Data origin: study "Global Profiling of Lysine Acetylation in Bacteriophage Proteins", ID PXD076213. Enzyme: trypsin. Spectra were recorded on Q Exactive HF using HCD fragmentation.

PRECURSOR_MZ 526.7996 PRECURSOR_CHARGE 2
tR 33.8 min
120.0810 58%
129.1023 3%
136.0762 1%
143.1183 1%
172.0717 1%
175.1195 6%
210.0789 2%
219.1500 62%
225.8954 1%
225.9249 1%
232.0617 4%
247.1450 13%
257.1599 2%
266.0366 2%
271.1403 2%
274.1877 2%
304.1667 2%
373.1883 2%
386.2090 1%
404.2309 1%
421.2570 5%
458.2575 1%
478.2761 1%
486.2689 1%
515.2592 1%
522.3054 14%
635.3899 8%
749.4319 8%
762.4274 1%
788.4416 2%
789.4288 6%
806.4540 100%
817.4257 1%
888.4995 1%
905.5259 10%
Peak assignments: y1 +R = 175.1195, y2 +V = 274.1877, y3 +F = 421.2570, y4 +T = 522.3054, y5 +L = 635.3899, y6 +N = 749.4319, y7 +G = 806.4540, y8 +V = 905.5259, b2 +FV = 247.1450, b3 +G = 304.1667, y2-NH3 = 257.1599, y3-NH3 = 404.2309, y7-H2O = 788.4416, y7-NH3 = 789.4288, y8-NH3 = 888.4995, a2 = 219.1500, internal GN = 172.0717, internal VGN = 271.1403, imm F = 120.0810
Peptide: FVGNLTFVR (99%)
Modified residues: none; Calculated monoisotopic mass: 1051.5815 Da; Error: +3.0 ppm; Intensity explained: 92%; Bond coverage: 8 of 8; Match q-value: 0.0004; Measured neutral mass: 1051.585 Da; Residues the ladder does not order: none